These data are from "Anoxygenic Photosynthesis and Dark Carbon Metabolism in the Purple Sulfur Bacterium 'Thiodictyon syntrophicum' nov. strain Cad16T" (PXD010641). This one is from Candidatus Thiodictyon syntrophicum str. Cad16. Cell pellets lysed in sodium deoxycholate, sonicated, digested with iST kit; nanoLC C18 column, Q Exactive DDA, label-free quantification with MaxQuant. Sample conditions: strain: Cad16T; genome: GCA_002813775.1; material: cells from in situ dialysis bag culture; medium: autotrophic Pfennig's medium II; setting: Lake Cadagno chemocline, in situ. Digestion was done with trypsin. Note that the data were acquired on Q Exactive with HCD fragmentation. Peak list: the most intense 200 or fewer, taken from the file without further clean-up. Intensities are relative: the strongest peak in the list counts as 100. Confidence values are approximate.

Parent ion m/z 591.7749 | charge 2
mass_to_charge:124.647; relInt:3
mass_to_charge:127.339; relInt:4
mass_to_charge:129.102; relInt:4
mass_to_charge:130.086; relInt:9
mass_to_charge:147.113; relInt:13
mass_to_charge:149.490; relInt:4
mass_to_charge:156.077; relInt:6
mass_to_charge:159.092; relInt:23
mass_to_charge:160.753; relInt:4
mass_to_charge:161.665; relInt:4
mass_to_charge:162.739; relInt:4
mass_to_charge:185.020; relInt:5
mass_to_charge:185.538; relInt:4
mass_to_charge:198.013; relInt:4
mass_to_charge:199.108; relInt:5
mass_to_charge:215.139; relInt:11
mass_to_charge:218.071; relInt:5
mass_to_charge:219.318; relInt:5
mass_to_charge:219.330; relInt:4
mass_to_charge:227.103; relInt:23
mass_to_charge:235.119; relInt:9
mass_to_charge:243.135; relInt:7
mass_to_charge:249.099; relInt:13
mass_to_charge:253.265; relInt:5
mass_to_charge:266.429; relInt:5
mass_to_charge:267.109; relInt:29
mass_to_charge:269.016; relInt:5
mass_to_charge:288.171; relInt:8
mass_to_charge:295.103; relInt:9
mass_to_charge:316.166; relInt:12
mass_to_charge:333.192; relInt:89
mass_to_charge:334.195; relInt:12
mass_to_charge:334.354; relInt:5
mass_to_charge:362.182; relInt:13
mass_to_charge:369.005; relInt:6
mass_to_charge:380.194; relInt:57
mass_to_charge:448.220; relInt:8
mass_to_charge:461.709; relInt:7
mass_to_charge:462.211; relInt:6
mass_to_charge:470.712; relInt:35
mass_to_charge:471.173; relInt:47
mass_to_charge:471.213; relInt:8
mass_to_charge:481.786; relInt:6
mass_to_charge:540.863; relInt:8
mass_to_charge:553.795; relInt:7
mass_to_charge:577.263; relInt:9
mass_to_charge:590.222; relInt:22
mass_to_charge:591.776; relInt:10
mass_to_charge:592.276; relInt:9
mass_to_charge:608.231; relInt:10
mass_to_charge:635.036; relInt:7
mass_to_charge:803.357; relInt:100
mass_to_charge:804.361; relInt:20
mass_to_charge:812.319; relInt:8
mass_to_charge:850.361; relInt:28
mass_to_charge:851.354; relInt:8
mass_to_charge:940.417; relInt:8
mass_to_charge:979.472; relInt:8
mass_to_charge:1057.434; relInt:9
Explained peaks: y1 +K = 147.11; y2 +W = 333.19; y3 +D = 448.22; y4 +E = 577.26; y6 +PE = 803.36; y7 +H = 940.42; y7 2+ = 470.71; b2 +IE = 243.14; b3 +H = 380.19; b7 = 850.36; y1-H2O = 129.10; y1-NH3 = 130.09; y2-NH3 = 316.17; y7-H2O 2+ = 461.71; b3-H2O = 362.18; a2 = 215.14; p 2+ = 591.78; internal PE-CO = 199.11; internal PE = 227.10; internal HP = 235.12; internal EH-H2O = 249.10; internal EH = 267.11; internal PEED = 471.17; immonium W = 159.09; y2 M+1 = 334.20; y7-H2O 2+ M+1 = 462.21; y7 2+ M+1 = 471.21; p 2+ M+1 = 592.28; y6 M+1 = 804.36
Shortlist:
- IEHPEEDWK | 99%
Modified residues: none
Formula: C53H75N13O18
Mass error: -0.0 ppm
Cleavages seen: 6 of 8
Order taken from the database: I1-E2, P4-E5